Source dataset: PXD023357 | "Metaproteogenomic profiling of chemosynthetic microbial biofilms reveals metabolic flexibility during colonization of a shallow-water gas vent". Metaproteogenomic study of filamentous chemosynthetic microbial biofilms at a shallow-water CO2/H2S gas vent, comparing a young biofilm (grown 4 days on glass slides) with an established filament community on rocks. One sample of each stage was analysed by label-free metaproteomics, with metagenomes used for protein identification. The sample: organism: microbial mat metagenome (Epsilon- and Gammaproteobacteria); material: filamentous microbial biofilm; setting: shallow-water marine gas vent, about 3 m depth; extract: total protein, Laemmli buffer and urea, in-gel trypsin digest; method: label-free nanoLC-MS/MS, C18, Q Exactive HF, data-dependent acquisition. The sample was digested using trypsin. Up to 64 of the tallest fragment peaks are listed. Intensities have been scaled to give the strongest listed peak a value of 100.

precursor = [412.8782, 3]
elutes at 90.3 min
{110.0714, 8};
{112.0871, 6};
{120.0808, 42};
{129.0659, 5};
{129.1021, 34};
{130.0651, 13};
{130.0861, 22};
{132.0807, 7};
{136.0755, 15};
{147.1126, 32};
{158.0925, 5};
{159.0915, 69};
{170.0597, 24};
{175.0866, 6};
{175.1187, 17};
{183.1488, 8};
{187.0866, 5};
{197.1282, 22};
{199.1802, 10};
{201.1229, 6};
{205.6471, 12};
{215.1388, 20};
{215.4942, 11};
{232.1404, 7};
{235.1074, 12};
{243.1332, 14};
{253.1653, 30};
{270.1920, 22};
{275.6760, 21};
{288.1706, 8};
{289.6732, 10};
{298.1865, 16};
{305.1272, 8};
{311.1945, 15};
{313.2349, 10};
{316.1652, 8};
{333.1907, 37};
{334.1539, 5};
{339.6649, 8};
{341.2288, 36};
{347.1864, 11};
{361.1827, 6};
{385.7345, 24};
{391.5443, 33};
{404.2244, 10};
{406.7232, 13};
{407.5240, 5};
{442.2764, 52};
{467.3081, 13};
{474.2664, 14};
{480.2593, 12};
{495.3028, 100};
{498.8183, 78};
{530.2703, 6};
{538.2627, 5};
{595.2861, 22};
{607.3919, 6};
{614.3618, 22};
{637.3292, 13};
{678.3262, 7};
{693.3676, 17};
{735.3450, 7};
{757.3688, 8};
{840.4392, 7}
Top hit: LRAPGM(+15.99)DFWK (99%)
Formula: C57H85N15O14S | Calculated mass: 1235.6121 Da | Matched intensity: 50% | Cleavages seen: 7 of 9 | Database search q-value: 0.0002 | Measured neutral mass: 1235.613 Da | Residues the ladder does not order: L1-R2, P4-G5
Ion assignments:
- R-NH3 immonium, 112.0871
- F immonium, 120.0808
- y1-H2O, 129.1021
- y1-NH3, 130.0861
- y1, 147.1126
- W immonium, 159.0915
- b2-NH3, 253.1653
- b2, 270.1920
- a3, 313.2349
- y2-NH3, 316.1652
- y2, 333.1907
- b3, 341.2288
- precursor-CH4SO^3+, 391.5443
- a5, 467.3081
- y3, 480.2593
- b5, 495.3028
- y4, 595.2861
- y5-CH4SO, 678.3262
- b7-CH4SO, 693.3676
- y6-CH4SO, 735.3450
- b7, 757.3688
- b8-CH4SO, 840.4392